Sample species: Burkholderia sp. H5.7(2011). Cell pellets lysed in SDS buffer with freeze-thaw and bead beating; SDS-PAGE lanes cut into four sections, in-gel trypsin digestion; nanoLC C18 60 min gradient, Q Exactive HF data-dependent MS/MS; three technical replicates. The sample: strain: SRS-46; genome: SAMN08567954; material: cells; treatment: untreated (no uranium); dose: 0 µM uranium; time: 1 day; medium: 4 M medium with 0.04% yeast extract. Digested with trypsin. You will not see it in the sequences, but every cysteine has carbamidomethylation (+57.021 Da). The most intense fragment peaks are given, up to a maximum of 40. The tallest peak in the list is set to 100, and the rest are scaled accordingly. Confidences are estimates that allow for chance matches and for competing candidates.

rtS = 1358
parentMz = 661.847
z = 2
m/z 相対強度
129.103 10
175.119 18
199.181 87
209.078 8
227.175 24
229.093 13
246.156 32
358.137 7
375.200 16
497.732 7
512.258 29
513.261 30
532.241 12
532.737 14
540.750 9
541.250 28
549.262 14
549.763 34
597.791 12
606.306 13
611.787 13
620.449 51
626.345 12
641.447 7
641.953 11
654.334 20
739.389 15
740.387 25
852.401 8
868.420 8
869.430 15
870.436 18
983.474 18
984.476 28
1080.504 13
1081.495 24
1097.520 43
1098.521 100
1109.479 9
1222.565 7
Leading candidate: LINNENLHEAR
Match confidence: 0.99
Other contenders: nothing close
Backbone bonds with an ion: 7 of 10; Precursor neutral mass: 1321.679 Da
Labelled peaks:
y1 175.119
a2 199.181
b2 227.175
y2 246.156
internal NNE 358.137
y3 375.200
y4 512.258
y6 739.389
y7 868.420